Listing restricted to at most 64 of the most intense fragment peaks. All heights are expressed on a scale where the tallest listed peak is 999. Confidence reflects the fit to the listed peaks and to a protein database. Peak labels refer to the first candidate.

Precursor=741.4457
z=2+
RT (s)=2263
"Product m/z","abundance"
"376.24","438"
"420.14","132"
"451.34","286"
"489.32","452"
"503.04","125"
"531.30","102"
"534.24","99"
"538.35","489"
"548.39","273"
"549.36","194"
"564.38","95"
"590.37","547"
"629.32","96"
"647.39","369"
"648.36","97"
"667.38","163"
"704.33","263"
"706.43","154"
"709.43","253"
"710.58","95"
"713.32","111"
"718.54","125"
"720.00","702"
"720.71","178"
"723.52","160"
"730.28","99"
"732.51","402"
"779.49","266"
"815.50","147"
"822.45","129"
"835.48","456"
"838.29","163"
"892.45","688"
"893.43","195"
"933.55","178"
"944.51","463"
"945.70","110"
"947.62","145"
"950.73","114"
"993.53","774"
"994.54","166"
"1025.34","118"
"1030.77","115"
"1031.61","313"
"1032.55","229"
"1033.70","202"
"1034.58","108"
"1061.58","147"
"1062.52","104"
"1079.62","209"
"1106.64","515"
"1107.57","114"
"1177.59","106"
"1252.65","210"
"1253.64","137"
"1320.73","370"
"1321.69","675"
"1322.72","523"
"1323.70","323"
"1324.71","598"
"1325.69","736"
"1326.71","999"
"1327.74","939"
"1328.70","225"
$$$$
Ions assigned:
* 451.34 = y1 +K(tmtpro)
* 538.35 = y2 +S
* 667.38 = y3 +E
* 835.48 = y5 +PA
* 892.45 = y6 +G
* 993.53 = y7 +T
* 1106.64 = y8 +L
* 376.24 = b1 +(tmtpro)-A
* 489.32 = b2 +L
* 590.37 = b3 +T
* 647.39 = b4 +G
* 815.50 = b6 +PA
* 944.51 = b7 +E
* 1031.61 = b8 +S
* 629.32 = b4-H2O
* 732.51 = p-H2O^2
* 648.36 = b4+i
* 893.43 = y6+i
* 945.70 = b7+i
* 994.54 = y7+i
* 1032.55 = b8+i
* 1107.57 = y8+i
Top hit: (tmtpro)-ALTGPAESK(tmtpro)
Confidence in the match: confident, 99%
Modified residues: a TMTpro tag on the N-terminus and a TMTpro tag on K9
Monoisotopic mass: 1480.8746 Da
Error: +1.5 ppm
Intensity explained: 41%
Cleavages seen: 7 of 8
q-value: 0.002
Cleavage: one end was not made by the enzyme
Order taken from the database: P5-A6

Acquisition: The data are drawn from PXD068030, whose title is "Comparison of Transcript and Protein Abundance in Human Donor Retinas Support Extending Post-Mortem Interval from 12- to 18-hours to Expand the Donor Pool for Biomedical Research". In terms of species, the sample is from Homo sapiens. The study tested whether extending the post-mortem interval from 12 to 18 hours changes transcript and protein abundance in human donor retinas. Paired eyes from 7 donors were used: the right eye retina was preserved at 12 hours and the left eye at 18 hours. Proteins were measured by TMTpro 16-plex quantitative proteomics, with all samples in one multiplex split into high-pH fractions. Sample conditions: material: retina (macular punch inferior to fovea); mixed in multiplex: post-mortem interval 12 h and 18 h, 7 donors; fraction: high pH fraction 24% acetonitrile. Protein cleavage by trypsin. How were the spectra acquired? On Orbitrap Eclipse, using CID. Fragment masses are of low resolution, good to about 0.5 m/z.